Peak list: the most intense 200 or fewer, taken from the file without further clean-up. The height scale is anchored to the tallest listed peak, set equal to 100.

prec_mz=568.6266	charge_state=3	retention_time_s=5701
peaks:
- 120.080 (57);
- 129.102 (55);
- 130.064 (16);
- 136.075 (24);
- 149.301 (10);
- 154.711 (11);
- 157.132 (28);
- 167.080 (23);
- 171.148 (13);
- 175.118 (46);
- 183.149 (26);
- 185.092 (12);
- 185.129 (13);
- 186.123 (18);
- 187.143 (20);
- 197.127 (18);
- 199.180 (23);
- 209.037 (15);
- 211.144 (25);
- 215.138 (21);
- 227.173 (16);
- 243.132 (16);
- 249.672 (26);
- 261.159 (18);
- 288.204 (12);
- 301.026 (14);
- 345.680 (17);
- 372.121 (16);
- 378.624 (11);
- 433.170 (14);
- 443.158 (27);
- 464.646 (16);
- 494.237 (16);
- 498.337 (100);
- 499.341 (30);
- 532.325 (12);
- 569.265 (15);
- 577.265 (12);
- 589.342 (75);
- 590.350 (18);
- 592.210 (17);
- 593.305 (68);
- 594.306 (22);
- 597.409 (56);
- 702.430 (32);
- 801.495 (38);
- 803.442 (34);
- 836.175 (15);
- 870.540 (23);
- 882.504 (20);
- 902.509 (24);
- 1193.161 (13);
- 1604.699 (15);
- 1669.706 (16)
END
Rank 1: EMEAMLESSVVPLLR
Confidence: 0.90
PTMs: none; Elemental formula: C73H126N18O24S2; Monoisotopic mass: 1702.8634 Da; Backbone bonds with an ion: 6 of 14; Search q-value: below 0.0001; Organism: Nitrospira moscoviensis
Peak labels:
- y1, 175.118
- y2, 288.204
- y4, 498.337
- y4^2+, 249.672
- y5, 597.409
- y8, 870.540
- b5, 592.210
- b3-H2O, 372.121
- b4-H2O, 443.158
- y4 iso1, 499.341
Probably mixed in: HAGIDVPIVVLGPLFR (3+, m/z 568.34): b5 494.237, y4 532.325, y5 589.342, b6 593.305, y6 702.430, y7 801.495, b8 803.442, b9 902.509

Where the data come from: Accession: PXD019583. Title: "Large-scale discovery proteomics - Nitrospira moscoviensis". Origin (species): Nitrospira moscoviensis. Proteins were proteolysed with trypsin. The spectra were recorded on Q Exactive.